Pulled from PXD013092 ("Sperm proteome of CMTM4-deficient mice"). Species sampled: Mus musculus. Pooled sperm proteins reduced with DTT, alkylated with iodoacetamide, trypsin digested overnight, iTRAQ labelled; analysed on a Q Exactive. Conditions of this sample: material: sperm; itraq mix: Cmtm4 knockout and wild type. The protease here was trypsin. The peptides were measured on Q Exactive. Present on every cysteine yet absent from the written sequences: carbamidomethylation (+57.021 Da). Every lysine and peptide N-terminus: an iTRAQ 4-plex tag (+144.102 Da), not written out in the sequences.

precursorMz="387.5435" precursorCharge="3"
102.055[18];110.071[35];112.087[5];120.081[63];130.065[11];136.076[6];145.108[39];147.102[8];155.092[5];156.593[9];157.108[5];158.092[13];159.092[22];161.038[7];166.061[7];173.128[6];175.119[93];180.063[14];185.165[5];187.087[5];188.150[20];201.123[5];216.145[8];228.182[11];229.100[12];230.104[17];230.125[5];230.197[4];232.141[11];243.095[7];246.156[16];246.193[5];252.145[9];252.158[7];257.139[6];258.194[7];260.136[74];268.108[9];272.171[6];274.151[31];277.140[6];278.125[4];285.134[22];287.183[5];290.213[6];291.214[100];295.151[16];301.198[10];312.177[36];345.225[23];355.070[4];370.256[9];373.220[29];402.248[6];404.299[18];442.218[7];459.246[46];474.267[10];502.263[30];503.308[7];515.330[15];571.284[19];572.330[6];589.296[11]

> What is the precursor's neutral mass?
It is 1159.609 Da, since (m/z − 1.00728) × 3 gives that value.

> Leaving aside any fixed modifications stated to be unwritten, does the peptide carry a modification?
Nope.

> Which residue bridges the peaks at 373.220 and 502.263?
The spacing comes out at 129.043. That corresponds to glutamate (E), residue mass 129.043.

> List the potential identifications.
* DLESLFHR - 99%

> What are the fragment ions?
Imm-E = 102.055, Imm-H = 110.071, Imm-R-NH3 = 112.087, Imm-F = 120.081, tag ion = 145.108, y2++ = 156.593, y1-H2O = 157.108, y1-NH3 = 158.092, SL-CO internal = 173.128, y1 = 175.119, SL internal = 201.123, y3++ = 230.125, a1 = 232.141, FH-CO internal = 257.139, b1 = 260.136, FH internal = 285.134, y2-NH3 = 295.151, y2 = 312.177, a2 = 345.225, b2 = 373.220, y3-NH3 = 442.218, y3 = 459.246, a3 = 474.267, b3 = 502.263, b4-H2O = 571.284, y4 = 572.330, b4 = 589.296